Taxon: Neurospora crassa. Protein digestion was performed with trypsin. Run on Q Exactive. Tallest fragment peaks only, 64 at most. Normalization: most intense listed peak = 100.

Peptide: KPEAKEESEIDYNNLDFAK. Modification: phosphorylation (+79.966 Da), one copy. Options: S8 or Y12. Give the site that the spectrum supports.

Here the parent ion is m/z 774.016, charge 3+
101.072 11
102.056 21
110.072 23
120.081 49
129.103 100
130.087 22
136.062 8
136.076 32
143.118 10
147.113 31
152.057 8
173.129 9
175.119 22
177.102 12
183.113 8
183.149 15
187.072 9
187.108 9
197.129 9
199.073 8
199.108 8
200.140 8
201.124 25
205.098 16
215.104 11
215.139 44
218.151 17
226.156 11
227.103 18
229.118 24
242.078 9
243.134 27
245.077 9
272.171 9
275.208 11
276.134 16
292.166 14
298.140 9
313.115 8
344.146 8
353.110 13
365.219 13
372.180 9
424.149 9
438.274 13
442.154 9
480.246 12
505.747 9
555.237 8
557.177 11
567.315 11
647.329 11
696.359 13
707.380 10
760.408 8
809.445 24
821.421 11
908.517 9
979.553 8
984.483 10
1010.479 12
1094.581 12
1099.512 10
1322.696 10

The fragment evidence, y8 at 984.483 and y9 at 1099.512, agrees with S8 but not with Y12. Answer: S8 (KPEAKEES[Phospho]EIDYNNLDFAK).

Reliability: confident
Interpreted peaks:
129.10 y1-H2O
120.08 immonium F
136.08 immonium Y
147.11 y1
201.12 y2-NH3
130.09 y1-NH3
102.06 immonium E
218.15 y2
365.22 y3
480.25 y4
1010.48 b9-H3PO4
226.16 b2
821.42 y7
1099.51 y9
984.48 y8
707.38 y6
298.14 int(PEA)
505.75 b9-H3PO4(2+)
183.11 y3(2+)
200.14 y2-H2O